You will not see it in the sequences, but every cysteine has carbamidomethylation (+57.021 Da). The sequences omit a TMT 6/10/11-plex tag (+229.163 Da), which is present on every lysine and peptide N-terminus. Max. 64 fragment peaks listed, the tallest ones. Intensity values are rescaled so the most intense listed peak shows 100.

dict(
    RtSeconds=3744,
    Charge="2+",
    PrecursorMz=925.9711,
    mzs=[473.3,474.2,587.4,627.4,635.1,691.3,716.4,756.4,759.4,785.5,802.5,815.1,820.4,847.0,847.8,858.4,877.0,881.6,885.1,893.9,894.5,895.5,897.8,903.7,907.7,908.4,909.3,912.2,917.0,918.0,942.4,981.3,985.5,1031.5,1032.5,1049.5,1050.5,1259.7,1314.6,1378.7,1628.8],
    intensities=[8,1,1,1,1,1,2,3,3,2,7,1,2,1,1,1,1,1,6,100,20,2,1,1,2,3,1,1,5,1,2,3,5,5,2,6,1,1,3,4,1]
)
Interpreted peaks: {"473.3": "y2 +PK", "587.4": "y3 +N", "802.5": "y5 +QS", "820.4": "b6", "1049.5": "b9 +GGD", "1378.7": "b12 +QSN", "917.0": "precursor-H2O^2+", "474.2": "y2 isotope", "1050.5": "b9 isotope"}
What it could be:
  GM(+15.99)GTVEGGDQSNPK, probability 0.99
Modifications: oxidation on M2
Calculated monoisotopic mass: 1849.9246 Da
Error: +1.7 ppm
Intensity explained: 17%
Backbone bonds with an ion: 4 of 13
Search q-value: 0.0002
From protein: Treacle protein (TCOF1, Q13428)
Protein positions: 1424-1437
Neutral mass: 1849.928 Da

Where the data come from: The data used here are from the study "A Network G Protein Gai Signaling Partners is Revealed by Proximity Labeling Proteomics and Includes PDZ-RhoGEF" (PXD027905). The sample under study is from Homo sapiens. The study used BioID2 proximity labeling in intact cells to find proteins that selectively interact with the GTP-bound (active) form of Gαi1. Biotinylated proteins from cells expressing BioID2-tagged Gαi1 constructs, including a constitutively active mutant, were compared by TMT 10-plex quantitative proteomics. All conditions are multiplexed in one pooled, fractionated sample. Proteins were cut into peptides with trypsin. Instrument and fragmentation method: Orbitrap Fusion, CID. Fragment masses are of low resolution, good to about 0.5 m/z.